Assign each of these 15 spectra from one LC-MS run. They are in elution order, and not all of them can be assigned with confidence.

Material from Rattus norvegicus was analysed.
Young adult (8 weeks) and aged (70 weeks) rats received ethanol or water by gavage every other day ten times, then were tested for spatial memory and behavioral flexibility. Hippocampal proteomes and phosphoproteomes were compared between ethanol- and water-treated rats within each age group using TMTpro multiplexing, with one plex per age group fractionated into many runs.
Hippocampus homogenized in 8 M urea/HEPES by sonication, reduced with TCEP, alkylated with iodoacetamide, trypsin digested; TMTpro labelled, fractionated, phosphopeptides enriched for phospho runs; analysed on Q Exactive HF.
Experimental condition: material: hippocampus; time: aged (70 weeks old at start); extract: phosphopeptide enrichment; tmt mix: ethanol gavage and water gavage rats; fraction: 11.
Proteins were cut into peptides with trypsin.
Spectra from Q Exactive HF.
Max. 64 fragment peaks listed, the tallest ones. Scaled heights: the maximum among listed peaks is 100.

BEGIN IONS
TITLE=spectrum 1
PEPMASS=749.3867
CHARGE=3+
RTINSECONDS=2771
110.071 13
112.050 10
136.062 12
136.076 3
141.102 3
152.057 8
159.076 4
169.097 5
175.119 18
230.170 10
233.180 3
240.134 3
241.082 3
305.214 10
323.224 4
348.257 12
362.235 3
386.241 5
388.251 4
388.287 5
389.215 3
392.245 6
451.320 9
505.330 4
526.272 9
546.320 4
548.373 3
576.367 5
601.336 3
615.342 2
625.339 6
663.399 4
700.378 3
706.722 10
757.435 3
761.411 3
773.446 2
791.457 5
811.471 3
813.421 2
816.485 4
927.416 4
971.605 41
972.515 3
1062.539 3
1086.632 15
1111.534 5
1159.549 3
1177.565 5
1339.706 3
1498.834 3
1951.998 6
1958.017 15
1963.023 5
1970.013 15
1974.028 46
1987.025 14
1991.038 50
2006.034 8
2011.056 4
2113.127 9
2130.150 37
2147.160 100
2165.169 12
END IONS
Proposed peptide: (tmtpro)-SLASQSS(ph)DDHLNK(tmtpro)R
Match probability: 60%
Lower-ranked matches: (tmtpro)-SLASQS(ph)SDDHLNK(tmtpro)R, 40%
Ions assigned (best match):
110.07,imm(H)
175.12,y_1
305.21,whole tag
392.25,b_1
505.33,b_2
548.37,a_3
576.37,b_3
601.34,y_7(2+)
663.40,b_4
773.45,b_5-H2O
791.46,b_5
971.61,y_5
1062.54,b_8-H3PO4
1086.63,y_6
1177.57,b_9-H3PO4

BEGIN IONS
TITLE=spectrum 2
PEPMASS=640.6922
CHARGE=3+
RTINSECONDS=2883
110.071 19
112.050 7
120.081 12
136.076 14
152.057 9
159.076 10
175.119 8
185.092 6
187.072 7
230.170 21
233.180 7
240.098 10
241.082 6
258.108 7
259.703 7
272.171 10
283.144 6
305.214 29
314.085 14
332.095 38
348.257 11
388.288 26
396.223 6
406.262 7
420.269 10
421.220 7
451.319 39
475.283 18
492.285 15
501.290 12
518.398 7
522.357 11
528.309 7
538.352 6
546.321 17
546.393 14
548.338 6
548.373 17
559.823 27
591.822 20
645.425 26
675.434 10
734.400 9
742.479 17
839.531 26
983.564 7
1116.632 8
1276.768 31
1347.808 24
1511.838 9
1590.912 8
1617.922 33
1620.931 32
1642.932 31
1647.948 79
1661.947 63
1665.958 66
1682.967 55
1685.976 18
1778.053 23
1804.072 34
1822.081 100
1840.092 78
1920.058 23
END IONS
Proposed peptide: (tmtpro)-TS(ph)APPSRPPPPK(tmtpro)
Match probability: 95%
Lower-ranked matches: nothing close
Explained intensity: 23%
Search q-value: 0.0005
Ions assigned:
305.21,whole tag
406.26,b_1
420.27,y_5(2+)
451.32,y_1
475.28,b_2-H3PO4
492.29,b_7-H3PO4(2+)
546.32,b_3-H3PO4
548.37,y_2
645.43,y_3
742.48,y_4
839.53,y_5
983.56,b_7-H3PO4
1276.77,y_9
1347.81,y_10
1920.06,p

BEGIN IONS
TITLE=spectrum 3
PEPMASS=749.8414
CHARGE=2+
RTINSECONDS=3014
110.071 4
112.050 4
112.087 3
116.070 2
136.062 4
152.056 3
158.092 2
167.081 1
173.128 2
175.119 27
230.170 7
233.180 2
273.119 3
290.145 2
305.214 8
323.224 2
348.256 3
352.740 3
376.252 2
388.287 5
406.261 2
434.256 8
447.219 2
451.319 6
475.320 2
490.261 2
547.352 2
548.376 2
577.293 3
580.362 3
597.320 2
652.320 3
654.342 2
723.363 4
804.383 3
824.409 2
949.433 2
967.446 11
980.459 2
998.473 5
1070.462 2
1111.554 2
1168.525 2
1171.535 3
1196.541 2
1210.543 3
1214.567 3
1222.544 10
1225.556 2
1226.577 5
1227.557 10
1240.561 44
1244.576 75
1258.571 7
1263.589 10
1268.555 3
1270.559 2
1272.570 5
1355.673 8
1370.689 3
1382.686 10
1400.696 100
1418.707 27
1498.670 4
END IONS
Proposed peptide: (tmtpro)-EYGS(ph)TSSIDR
Match probability: 75%
Lower-ranked matches: (tmtpro)-EYGST(ph)SSIDR, 20%
Ions assigned (best match):
112.09,imm(R-NH3)
158.09,y_1-NH3
175.12,y_1
273.12,y_2-NH3
290.15,y_2
305.21,whole tag
406.26,a_1
434.26,b_1
490.26,y_4
577.29,y_5
597.32,b_2
654.34,b_3
723.36,b_4-H3PO4
804.38,y_8-H3PO4
824.41,b_5-H3PO4
967.45,y_9-H3PO4
998.47,b_7-H3PO4
1111.55,b_8-H3PO4
1226.58,b_9-H3PO4
1498.67,p

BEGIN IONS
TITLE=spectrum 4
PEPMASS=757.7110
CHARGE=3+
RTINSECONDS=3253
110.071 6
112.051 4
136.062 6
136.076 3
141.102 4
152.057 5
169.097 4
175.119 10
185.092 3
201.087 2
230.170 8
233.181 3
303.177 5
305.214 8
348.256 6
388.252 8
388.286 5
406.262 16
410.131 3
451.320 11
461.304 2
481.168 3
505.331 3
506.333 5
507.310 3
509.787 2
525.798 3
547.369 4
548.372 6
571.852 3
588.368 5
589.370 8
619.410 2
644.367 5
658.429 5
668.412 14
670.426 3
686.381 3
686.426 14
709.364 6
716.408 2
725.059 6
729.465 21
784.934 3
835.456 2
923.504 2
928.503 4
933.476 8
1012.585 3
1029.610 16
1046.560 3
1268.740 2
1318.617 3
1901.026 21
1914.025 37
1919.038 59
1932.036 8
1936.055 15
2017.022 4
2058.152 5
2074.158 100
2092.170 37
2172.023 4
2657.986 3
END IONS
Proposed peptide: (tmtpro)-TTHYGS(ph)LPQK(tmtpro)S(ph)QR
Match probability: 90%
Lower-ranked matches: nothing close
Explained intensity: 14%
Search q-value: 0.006
Ions assigned:
110.07,imm(H)
136.08,imm(Y)
175.12,y_1
303.18,y_2
305.21,whole tag
406.26,b_1
507.31,b_2
571.85,y_7-H3PO4(2+)
644.37,b_3
933.48,b_6-H3PO4
1029.61,y_6-H3PO4
1046.56,b_7-H3PO4

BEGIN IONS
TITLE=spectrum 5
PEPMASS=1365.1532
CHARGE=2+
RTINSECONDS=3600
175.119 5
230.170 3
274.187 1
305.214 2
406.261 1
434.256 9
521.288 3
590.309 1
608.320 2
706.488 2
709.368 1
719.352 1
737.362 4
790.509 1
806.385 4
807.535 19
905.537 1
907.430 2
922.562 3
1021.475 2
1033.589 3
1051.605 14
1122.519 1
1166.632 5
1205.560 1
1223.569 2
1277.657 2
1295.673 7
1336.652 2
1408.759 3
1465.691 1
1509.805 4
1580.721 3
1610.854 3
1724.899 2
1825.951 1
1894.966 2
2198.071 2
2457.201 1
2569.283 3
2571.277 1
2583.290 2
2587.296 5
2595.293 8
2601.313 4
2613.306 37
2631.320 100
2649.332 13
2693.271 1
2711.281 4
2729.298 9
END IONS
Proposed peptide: (tmtpro)-ESSES(ph)TNTTIEDEDTK(tmtpro)VR
Match probability: 95%
Lower-ranked matches: nothing close
Explained intensity: 42%
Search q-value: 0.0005
Ions assigned:
175.12,y_1
274.19,y_2
305.21,whole tag
406.26,a_1
434.26,b_1
521.29,b_2
590.31,b_3-H2O
608.32,b_3
706.49,y_3
709.37,a_4
719.35,b_4-H2O
737.36,b_4
790.51,y_4-NH3
806.39,b_5-H3PO4
807.54,y_4
905.54,y_5-NH3
907.43,b_6-H3PO4
922.56,y_5
1021.48,b_7-H3PO4
1033.59,y_6-H2O
1051.61,y_6
1122.52,b_8-H3PO4
1166.63,y_7
1223.57,b_9-H3PO4
1277.66,y_8-H2O
1295.67,y_8
1336.65,b_10-H3PO4
1408.76,y_9
1465.69,b_11-H3PO4
1509.81,y_10
1580.72,b_12-H3PO4
1610.85,y_11
1724.90,y_12
1825.95,y_13
1894.97,y_14-H3PO4
2198.07,y_17-H3PO4
2457.20,b_17-H3PO4
2729.30,p

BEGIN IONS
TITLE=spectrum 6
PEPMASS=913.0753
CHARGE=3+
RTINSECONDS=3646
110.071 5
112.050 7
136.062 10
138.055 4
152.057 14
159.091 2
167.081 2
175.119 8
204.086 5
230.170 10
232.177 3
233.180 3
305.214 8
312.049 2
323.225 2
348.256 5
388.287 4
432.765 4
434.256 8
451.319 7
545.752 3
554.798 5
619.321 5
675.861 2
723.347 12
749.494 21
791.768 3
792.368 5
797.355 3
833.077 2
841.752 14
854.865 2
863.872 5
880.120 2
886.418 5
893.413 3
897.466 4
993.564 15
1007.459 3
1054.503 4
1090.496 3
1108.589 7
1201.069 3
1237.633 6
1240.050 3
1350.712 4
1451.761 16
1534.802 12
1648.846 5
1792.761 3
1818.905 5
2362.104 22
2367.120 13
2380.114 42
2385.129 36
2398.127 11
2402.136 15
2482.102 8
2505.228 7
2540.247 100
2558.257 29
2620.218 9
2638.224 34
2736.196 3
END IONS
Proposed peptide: (tmtpro)-ESSDS(ph)TNT(ph)TIEDEDAK(tmtpro)AR
Match probability: 80%
Lower-ranked matches: (tmtpro)-ESSDST(ph)NT(ph)TIEDEDAK(tmtpro)AR, 5%; (tmtpro)-ESSDS(ph)TNTT(ph)IEDEDAK(tmtpro)AR, 5%
Ions assigned (best match):
175.12,y_1
305.21,whole tag
432.77,y_5(2+)
434.26,b_1
554.80,y_7(2+)
619.32,y_8(2+)
675.86,y_9(2+)
723.35,b_4
749.49,y_4
792.37,b_5-H3PO4
893.41,b_6-H3PO4
993.56,y_6
1007.46,b_7-H3PO4
1108.59,y_7
1237.63,y_8
1350.71,y_9
1451.76,y_10
1534.80,y_11-H3PO4
1648.85,y_12-H3PO4

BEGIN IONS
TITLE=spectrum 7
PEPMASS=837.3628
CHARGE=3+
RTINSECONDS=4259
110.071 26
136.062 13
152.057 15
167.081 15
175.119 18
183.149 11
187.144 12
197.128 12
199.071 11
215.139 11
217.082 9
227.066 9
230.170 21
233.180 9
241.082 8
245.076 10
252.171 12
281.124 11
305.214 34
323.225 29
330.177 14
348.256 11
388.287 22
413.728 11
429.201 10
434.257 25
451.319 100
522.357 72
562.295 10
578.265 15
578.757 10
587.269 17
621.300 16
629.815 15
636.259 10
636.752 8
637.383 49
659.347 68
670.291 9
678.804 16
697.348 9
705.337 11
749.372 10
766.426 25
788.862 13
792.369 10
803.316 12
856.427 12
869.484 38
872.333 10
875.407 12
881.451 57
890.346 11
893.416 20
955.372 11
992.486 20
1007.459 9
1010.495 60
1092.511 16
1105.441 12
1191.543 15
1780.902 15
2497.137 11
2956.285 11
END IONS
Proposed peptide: (tmtpro)-ES(ph)SDSTNT(ph)TIEDEDAK(tmtpro)
Match probability: 30%
Lower-ranked matches: (tmtpro)-ESS(ph)DSTNT(ph)TIEDEDAK(tmtpro), 30%; (tmtpro)-ES(ph)SDSTNTT(ph)IEDEDAK(tmtpro), 20%; (tmtpro)-ESS(ph)DSTNTT(ph)IEDEDAK(tmtpro), 15%
Ions assigned (best match):
187.14,internal TI-CO
197.13,internal TI-H2O
215.14,internal TI
217.08,internal ED-CO
227.07,internal ED-H2O
245.08,internal ED
305.21,whole tag
434.26,b_1
451.32,y_1
522.36,y_2
562.30,y_7(2+)
637.38,y_3
705.34,b_4-H3PO4
766.43,y_4
792.37,b_5-H3PO4
803.32,b_4
872.33,b_5-H2O
881.45,y_5
890.35,b_5
893.42,b_6-H3PO4
992.49,y_6-H2O
1007.46,b_7-H3PO4
1010.50,y_6
1105.44,b_7

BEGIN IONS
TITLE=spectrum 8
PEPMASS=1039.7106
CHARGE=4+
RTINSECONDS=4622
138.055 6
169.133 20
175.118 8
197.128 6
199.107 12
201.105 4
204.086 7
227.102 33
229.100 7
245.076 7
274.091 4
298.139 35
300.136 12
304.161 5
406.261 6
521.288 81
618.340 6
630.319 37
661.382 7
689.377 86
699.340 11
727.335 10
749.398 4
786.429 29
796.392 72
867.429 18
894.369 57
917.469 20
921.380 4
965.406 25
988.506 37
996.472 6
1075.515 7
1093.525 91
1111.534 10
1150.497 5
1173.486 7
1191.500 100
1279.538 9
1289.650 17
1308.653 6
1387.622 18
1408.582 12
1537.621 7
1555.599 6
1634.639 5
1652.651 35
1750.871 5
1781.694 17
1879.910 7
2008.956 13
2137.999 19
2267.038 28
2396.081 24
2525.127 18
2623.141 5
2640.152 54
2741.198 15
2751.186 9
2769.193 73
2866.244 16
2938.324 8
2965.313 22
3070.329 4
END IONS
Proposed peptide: (tmtpro)-TDPAPMAPPPRGEEEEEEEEDEPVPEAPS(ph)PTQER
Match probability: 99%
Lower-ranked matches: nothing close
Explained intensity: 88%
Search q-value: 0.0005
Ions assigned:
169.13,internal PV-CO
175.12,y_1
197.13,internal PV
199.11,internal PT
201.11,internal PM-CO
227.10,internal EP
229.10,internal PM
245.08,internal ED
298.14,internal PEA
300.14,internal APM
304.16,y_2
406.26,b_1
521.29,b_2
618.34,b_3
630.32,y_5
661.38,a_4
689.38,b_4
699.34,y_6-H3PO4
786.43,b_5
796.39,y_7-H3PO4
867.43,y_8-H3PO4
894.37,y_7
917.47,b_6
965.41,y_8
988.51,b_7
996.47,y_9-H3PO4
1093.53,y_10-H3PO4
1173.49,y_10-H2O
1191.50,y_10
1289.65,y_12-H3PO4
1387.62,y_12
1750.87,b_14
1879.91,b_15
2008.96,b_16
2138.00,b_17
2267.04,b_18
2396.08,b_19
2525.13,b_20
2623.14,b_21-NH3
2640.15,b_21
2741.20,a_22
2751.19,b_22-H2O
2769.19,b_22
2866.24,b_23
2965.31,b_24
3070.33,y_27-H3PO4

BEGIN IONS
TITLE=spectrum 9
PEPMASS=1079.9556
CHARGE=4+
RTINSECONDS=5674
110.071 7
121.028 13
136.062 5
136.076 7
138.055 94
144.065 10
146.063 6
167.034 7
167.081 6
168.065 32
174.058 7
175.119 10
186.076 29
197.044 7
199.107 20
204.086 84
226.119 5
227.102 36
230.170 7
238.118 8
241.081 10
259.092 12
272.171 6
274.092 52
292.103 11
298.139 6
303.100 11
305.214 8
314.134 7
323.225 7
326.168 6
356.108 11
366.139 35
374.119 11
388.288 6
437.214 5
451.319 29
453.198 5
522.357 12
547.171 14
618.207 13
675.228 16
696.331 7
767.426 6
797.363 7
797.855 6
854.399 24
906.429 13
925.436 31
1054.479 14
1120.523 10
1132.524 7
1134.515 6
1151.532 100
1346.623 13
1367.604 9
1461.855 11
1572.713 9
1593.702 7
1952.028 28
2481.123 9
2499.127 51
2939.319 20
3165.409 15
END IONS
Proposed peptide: (ac)-MEEDAGAAS(ph)PAPEPEVDPAREPEPEPESEPEAGTSEAFSR
Match probability: 90%
Lower-ranked matches: nothing close
Explained intensity: 37%
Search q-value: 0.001
Ions assigned:
146.06,a_1
174.06,b_1
175.12,y_1
298.14,internal APE
303.10,b_2
314.13,internal PES
356.11,internal EED-H2O
374.12,internal EED
453.20,internal PEPE
547.17,b_4
618.21,b_5
675.23,b_6
696.33,y_6
854.40,y_8
925.44,y_9
1054.48,y_10
1134.52,y_11-NH3
1151.53,y_11
1367.60,y_13
1593.70,y_15
2481.12,y_23-H2O
2499.13,y_23
2939.32,y_27
3165.41,y_29

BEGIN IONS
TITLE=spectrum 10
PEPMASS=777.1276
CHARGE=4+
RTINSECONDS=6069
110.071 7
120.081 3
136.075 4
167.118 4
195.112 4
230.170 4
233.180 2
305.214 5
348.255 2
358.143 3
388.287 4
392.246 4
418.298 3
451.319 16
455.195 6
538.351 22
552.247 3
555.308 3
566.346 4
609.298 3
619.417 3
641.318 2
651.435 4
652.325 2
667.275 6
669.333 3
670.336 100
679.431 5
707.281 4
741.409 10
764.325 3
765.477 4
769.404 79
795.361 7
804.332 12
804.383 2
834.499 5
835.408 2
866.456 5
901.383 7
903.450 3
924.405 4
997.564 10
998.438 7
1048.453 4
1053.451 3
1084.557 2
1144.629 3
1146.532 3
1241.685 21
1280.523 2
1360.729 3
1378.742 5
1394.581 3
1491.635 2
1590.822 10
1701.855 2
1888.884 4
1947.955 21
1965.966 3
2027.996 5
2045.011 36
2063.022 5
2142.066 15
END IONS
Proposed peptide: (tmtpro)-SYDVPPPPMEPDHPFYS(ph)NISK(tmtpro)
Match probability: 99%
Lower-ranked matches: nothing close
Explained intensity: 78%
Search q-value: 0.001
Ions assigned:
110.07,imm(H)
120.08,imm(F)
136.08,imm(Y)
167.12,internal PP-CO
195.11,internal PP
305.21,whole tag
358.14,internal PME
392.25,b_1
451.32,y_1
455.20,internal PPME
538.35,y_2
552.25,internal PPPME
555.31,b_2
651.44,y_3
652.33,b_3-H2O
667.28,internal PPMEPD
670.34,b_3
707.28,internal PMEPDH
741.41,a_4
765.48,y_4
769.40,b_4
834.50,y_5-H3PO4
866.46,b_5
997.56,y_6-H3PO4
1144.63,y_7-H3PO4
1241.69,y_8-H3PO4
1378.74,y_9-H3PO4
1590.82,y_11-H3PO4
1947.96,y_14-H3PO4
2045.01,y_15-H3PO4
2142.07,y_16-H3PO4

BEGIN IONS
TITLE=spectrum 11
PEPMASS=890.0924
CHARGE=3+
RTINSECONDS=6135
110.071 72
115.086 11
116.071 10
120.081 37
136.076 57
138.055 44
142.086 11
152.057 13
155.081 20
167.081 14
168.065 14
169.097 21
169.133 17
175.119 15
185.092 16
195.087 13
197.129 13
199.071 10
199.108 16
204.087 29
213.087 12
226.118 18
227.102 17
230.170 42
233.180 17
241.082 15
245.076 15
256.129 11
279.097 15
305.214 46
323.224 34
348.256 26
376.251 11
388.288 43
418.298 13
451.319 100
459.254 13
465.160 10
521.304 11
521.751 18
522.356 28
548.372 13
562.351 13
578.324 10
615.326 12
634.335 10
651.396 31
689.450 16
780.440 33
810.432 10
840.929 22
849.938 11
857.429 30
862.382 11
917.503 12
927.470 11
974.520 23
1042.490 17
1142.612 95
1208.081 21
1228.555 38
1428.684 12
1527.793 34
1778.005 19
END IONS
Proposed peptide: (tmtpro)-FS(ph)GWYDADLSPAGHEEAK(tmtpro)
Match probability: 99%
Lower-ranked matches: nothing close
Explained intensity: 56%
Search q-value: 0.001
Ions assigned:
110.07,imm(H)
120.08,imm(F)
136.08,imm(Y)
167.08,internal SP-H2O
169.10,internal PA
185.09,internal SP
195.09,internal GH
226.12,internal PAG
256.13,internal SPA
279.10,internal YD
305.21,whole tag
451.32,y_1
459.25,y_5(2+)
465.16,internal YDAD
521.30,b_2-H3PO4
522.36,y_2
578.32,b_3-H3PO4
615.33,y_9(2+)
651.40,y_3
780.44,y_4
857.43,p-H3PO4(3+)
862.38,b_4
917.50,y_5
927.47,b_5-H3PO4
974.52,y_6
1042.49,b_6-H3PO4
1142.61,y_8
1228.56,b_8-H3PO4
1428.68,b_10-H3PO4

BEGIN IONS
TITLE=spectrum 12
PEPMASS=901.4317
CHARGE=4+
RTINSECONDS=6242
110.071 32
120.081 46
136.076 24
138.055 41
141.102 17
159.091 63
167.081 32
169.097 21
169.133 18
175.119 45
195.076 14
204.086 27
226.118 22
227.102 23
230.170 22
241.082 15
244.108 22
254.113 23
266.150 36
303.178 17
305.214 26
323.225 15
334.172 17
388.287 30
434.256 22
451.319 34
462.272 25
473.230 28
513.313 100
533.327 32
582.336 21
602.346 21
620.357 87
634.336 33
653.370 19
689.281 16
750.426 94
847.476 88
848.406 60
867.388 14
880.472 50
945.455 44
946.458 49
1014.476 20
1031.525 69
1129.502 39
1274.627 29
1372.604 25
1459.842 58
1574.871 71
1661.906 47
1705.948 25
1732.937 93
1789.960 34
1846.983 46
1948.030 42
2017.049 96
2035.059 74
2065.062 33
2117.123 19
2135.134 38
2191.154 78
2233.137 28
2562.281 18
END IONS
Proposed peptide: (tmtpro)-EVSPYFK(tmtpro)NSAGGTSVGWDS(ph)PPAS(ph)PLQR
Match probability: 99%
Lower-ranked matches: nothing close
Explained intensity: 51%
Ions assigned:
120.08,imm(F)
136.08,imm(Y)
141.10,internal PA-CO
159.09,imm(W)
169.10,internal PA
175.12,y_1
244.11,internal GW
266.15,internal PPA
303.18,y_2
305.21,whole tag
434.26,b_1
473.23,y_8(2+)
513.31,y_4
533.33,b_2
582.34,y_5-H3PO4
602.35,b_3-H2O
620.36,b_3
653.37,y_6-H3PO4
750.43,y_7-H3PO4
847.48,y_8-H3PO4
848.41,y_7
880.47,b_5
945.46,y_8
946.46,y_8 13C
1014.48,y_9-H3PO4
1129.50,y_10-H3PO4
1372.60,y_12-H3PO4
1459.84,b_7
2017.05,b_14-NH3

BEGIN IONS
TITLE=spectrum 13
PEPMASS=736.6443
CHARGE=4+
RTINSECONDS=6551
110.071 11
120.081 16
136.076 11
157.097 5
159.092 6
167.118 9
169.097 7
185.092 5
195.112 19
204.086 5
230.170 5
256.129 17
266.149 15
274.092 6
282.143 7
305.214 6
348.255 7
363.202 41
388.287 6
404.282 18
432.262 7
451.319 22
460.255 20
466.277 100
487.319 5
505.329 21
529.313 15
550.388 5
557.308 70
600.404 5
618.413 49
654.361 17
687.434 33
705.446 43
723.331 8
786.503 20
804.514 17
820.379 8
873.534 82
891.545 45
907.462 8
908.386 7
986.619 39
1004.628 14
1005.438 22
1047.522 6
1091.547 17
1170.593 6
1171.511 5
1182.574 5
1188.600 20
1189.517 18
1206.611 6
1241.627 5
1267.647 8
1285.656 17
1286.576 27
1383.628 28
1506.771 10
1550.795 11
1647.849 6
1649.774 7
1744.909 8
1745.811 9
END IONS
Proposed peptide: (tmtpro)-VTISVSLPPPPPAPPPSPSS(ph)TSPPPR
Match probability: 45%
Lower-ranked matches: (tmtpro)-VTISVSLPPPPPAPPPSPS(ph)STSPPPR, 40%; (tmtpro)-VTISVSLPPPPPAPPPSPSSTS(ph)PPPR, 10%
Ions assigned (best match):
157.10,internal PS-CO
167.12,internal PP-CO
169.10,internal PA
185.09,internal PS
195.11,internal PP
266.15,internal PPA
282.14,internal PPS
305.21,whole tag
363.20,internal PPPA
404.28,b_1
460.26,internal PPPPA
466.28,y_4
487.32,b_2-H2O
505.33,b_2
557.31,internal PPPPPA
600.40,b_3-H2O
618.41,b_3
654.36,y_6
687.43,b_4-H2O
705.45,b_4
786.50,b_5-H2O
804.51,b_5
873.53,b_6-H2O
891.55,b_6
907.46,y_9-H3PO4
908.39,y_8
986.62,b_7-H2O
1004.63,b_7
1005.44,y_9
1091.55,y_11-H3PO4
1171.51,y_11-H2O
1188.60,y_12-H3PO4
1189.52,y_11
1285.66,y_13-H3PO4
1286.58,y_12
1383.63,y_13
1550.80,y_16-H3PO4
1647.85,y_17-H3PO4
1744.91,y_18-H3PO4
1745.81,y_17

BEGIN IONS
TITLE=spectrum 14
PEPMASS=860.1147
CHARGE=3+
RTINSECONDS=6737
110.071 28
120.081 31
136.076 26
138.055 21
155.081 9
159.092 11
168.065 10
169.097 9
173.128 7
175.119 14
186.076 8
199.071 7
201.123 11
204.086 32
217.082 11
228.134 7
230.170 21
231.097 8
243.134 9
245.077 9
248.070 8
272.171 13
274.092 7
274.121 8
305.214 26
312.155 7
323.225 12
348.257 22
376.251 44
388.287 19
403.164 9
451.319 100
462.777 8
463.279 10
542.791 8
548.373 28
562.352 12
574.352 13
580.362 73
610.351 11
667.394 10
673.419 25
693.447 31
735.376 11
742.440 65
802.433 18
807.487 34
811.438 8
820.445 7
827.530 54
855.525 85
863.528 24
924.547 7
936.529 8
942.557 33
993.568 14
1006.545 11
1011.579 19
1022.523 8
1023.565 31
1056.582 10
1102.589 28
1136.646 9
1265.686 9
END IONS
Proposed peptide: (tmtpro)-APTVS(ph)ISC(cam)LELSENLEK(tmtpro)
Match probability: 98%
Lower-ranked matches: nothing close
Explained intensity: 58%
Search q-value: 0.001
Ions assigned:
173.13,internal TV-CO
199.07,internal SE-H2O
201.12,internal TV
217.08,internal SE
228.13,internal NL
243.13,internal LE
248.07,internal SC(cam)
274.12,internal C(cam)L
305.21,whole tag
348.26,a_1
376.25,b_1
403.16,internal C(cam)LE
451.32,y_1
562.35,y_2-H2O
574.35,b_3
580.36,y_2
673.42,b_4
693.45,y_3
742.44,b_5-H3PO4
807.49,y_4
855.53,b_6-H3PO4
936.53,y_5
942.56,b_7-H3PO4
1006.55,y_6-NH3
1022.52,b_7-H2O
1023.57,y_6
1102.59,b_8-H3PO4
1136.65,y_7
1265.69,y_8

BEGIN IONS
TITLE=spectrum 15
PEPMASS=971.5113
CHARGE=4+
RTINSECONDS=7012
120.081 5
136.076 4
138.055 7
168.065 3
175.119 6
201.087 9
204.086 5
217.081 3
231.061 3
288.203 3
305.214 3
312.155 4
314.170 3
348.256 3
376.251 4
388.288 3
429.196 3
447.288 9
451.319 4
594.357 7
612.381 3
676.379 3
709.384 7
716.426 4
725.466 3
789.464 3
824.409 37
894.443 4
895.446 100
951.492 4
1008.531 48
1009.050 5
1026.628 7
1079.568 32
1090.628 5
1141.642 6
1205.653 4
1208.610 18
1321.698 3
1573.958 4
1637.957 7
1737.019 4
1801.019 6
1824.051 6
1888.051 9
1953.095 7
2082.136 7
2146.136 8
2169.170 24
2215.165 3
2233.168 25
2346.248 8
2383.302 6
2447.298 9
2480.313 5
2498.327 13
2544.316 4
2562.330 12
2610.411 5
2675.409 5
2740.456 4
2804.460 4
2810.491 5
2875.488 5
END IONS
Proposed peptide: (tmtpro)-AAFDDAIAELDTLSEESYK(tmtpro)DSTLIM(ox)QLLR
Match probability: 99%
Lower-ranked matches: nothing close
Explained intensity: 90%
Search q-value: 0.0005
Ions assigned:
120.08,imm(F)
136.08,imm(Y)
175.12,y_1
201.09,internal AE
217.08,internal DT
231.06,internal DD
288.20,y_2
305.21,whole tag
314.17,internal IAE
348.26,a_1
376.25,b_1
429.20,internal AELD
447.29,b_2
594.36,b_3
612.38,y_5-CH4SO
676.38,y_5
709.38,b_4
725.47,y_6-CH4SO
789.46,y_6
824.41,b_5
895.45,b_6
1008.53,b_7
1009.05,y_14(2+)
1026.63,y_9-CH4SO
1079.57,b_8
1090.63,y_9
1205.65,y_10
1208.61,b_9
1321.70,b_10
1573.96,y_11-CH4SO
1637.96,y_11
1737.02,y_12-CH4SO
1801.02,y_12
1824.05,y_13-CH4SO
1888.05,y_13
1953.10,y_14-CH4SO
2082.14,y_15-CH4SO
2146.14,y_15
2169.17,y_16-CH4SO
2215.17,y_16-H2O
2233.17,y_16
2346.25,y_17
2383.30,y_18-CH4SO
2447.30,y_18
2498.33,y_19-CH4SO
2544.32,y_19-H2O
2562.33,y_19
2675.41,y_20
2740.46,y_21-CH4SO
2804.46,y_21
2875.49,y_22